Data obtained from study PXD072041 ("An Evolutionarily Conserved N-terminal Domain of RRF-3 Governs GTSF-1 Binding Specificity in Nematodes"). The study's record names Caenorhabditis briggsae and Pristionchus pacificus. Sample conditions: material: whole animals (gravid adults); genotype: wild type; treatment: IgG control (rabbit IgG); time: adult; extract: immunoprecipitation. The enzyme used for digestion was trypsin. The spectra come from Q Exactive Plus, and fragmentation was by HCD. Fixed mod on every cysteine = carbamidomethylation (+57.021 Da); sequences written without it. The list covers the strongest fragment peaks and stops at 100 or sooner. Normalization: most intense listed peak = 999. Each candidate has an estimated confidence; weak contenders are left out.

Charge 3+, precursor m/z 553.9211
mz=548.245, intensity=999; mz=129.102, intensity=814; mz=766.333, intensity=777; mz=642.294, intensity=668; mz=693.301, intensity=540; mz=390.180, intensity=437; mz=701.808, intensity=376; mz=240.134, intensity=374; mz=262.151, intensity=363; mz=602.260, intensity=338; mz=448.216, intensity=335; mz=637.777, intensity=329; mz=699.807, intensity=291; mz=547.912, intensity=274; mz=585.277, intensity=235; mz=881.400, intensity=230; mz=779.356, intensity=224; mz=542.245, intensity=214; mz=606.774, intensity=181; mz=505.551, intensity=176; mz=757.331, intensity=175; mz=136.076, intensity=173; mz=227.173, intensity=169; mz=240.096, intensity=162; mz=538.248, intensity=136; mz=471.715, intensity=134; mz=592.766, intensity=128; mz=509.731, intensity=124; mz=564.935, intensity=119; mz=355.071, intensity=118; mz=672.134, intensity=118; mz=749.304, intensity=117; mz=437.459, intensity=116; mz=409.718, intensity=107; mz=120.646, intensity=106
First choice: KEQASSSYHGHGESR
Est. probability: 0.99
PTMs: none
Monoisotopic mass: 1658.7397 Da
Precursor mass error: +1.1 ppm
Matched intensity: 76%
Bonds covered: 10 of 14
Source protein: Peptidase (WBGene00116896, A0A2A6D0E2)
Residues: 234-248
Species: Pristionchus pacificus
Neutral mass: 1658.741 Da
Peak annotations:
548.245  p-NH3+++
766.333  y14++
642.294  y6
693.301  y13-NH3++
390.180  y7++
701.808  y13++
240.134  b2-H2O
262.151  y2
602.260  y11++
448.216  y4
637.777  y12++
699.807  b13++
547.912  p-H2O+++
585.277  y5
881.400  b8
779.356  y7
606.774  b11++
757.331  y14-H2O++
136.076  imm(Y)
538.248  b10++
471.715  y8++
509.731  b9++